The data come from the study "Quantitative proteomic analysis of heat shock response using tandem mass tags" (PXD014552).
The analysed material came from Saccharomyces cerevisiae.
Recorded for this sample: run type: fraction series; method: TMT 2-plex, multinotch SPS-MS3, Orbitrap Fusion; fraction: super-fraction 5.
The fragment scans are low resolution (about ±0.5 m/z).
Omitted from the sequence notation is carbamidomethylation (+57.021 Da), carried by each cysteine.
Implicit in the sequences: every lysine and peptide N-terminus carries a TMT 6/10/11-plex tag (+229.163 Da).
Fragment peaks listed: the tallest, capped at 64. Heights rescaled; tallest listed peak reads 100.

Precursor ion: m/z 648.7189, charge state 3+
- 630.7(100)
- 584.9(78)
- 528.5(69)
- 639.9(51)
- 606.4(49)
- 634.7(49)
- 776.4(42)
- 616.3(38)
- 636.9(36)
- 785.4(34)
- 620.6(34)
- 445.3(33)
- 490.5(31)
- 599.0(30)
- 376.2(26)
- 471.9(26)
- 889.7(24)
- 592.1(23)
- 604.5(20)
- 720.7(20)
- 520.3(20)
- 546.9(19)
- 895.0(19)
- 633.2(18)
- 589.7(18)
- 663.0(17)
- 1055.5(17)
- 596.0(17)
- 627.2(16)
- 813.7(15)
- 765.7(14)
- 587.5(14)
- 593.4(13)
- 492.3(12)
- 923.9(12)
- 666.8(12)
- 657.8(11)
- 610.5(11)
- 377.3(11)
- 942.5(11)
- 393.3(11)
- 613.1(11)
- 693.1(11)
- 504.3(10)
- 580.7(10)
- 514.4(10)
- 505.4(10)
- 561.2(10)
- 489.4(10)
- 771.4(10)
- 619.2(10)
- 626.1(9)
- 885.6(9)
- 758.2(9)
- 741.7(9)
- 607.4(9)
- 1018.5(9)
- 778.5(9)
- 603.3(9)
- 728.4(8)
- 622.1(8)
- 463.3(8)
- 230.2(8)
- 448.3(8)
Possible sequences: no reliable match